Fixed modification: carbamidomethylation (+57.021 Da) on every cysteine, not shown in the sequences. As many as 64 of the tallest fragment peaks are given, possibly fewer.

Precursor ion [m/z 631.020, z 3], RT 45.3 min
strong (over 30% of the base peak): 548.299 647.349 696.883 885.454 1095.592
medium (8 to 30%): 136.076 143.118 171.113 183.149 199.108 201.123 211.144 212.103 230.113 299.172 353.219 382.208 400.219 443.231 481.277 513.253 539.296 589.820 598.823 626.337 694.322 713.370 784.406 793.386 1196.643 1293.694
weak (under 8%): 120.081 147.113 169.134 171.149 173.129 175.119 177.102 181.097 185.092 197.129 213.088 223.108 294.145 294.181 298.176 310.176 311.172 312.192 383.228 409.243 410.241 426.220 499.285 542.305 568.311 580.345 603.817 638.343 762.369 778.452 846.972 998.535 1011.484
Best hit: GLQTVVPTPITASLSHNR 0.99
Share of listed intensity explained: 84% | Source protein: tRNA-splicing endonuclease subunit Sen15 (TSEN15, Q8WW01) | Residues: 101-118 | Order taken from the database: G1-L2, H16-N17
Annotation: a2 143.12; VP-CO internal 169.13; b2 171.11; TV-CO internal 173.13; y1 175.12; PT-H2O internal 181.10; PI-CO internal 183.15; VP internal 197.13; PT internal 199.11; TV internal 201.12; PI internal 211.14; QT-H2O internal 212.10; QT internal 230.11; TPI-H2O internal 294.18; VPT internal 298.18; b3 299.17; TPI internal 312.19; b4-H2O 382.21; PITA internal 383.23; b4 400.22; PTPI internal 409.24; y3 426.22; y8++ 443.23; b5-H2O 481.28; b5 499.29; y4 513.25; y10-H2O++ 539.30; y10++ 548.30; b6-H2O 580.35; y11-H2O++ 589.82; y11++ 598.82; y5 626.34; y12-H2O++ 638.34; y12++ 647.35; y13++ 696.88; y6 713.37; b8-H2O 778.45; y7 784.41; y8 885.45; y9 998.54; y10 1095.59; y11 1196.64; y12 1293.69

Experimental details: Sampled organism(s): Homo sapiens. The technique used to fragment the peptides was HCD.